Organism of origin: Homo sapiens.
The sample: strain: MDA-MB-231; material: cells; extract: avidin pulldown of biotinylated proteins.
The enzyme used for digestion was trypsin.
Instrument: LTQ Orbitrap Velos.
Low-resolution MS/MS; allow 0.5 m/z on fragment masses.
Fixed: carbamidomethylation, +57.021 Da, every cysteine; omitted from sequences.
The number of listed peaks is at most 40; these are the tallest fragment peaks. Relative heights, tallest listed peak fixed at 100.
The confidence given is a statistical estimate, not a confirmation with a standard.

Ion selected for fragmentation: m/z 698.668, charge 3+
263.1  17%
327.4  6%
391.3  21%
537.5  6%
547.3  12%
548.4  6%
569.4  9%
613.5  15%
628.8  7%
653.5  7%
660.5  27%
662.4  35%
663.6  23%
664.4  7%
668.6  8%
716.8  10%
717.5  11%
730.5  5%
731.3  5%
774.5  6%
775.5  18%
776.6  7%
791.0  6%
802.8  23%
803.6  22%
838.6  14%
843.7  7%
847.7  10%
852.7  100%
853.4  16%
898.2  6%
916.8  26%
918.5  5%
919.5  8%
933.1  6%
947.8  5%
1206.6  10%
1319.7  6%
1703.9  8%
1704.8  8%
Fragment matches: 263.1 y2 +PF; 391.3 y3 +K; 547.3 y5 +GV; 662.4 y6 +D; 775.5 y7 +L; 569.4 b5; 918.5 b7 +WY; 1206.6 b9 +CQ; 1319.7 b10 +I; 660.5 b10(2+); 716.8 b11(2+) +L; 774.5 b12(2+) +D; 802.8 b13(2+) +G; 1703.9 b14 +V; 852.7 b14(2+); 916.8 b15(2+) +K; 847.7 y13-18(2+); 933.1 y15-18(2+); 843.7 b14-18(2+); 548.4 y5 M+1; 776.6 y7 M+1; 1704.8 b14 M+1
Candidates, best first:
- NPNGWWYCQILDGVKPF [almost certain, 99%]
PTMs: only the fixed ones | Molecular formula: C99H136N24O25S | Calculated monoisotopic mass: 2092.9829 Da | Share of listed intensity explained: 67% | Bond coverage: 9 of 16 | Source protein: SH3 and PX domain-containing protein 2A (SH3PXD2A, Q5TCZ1) | Cleavage: one end was not made by the enzyme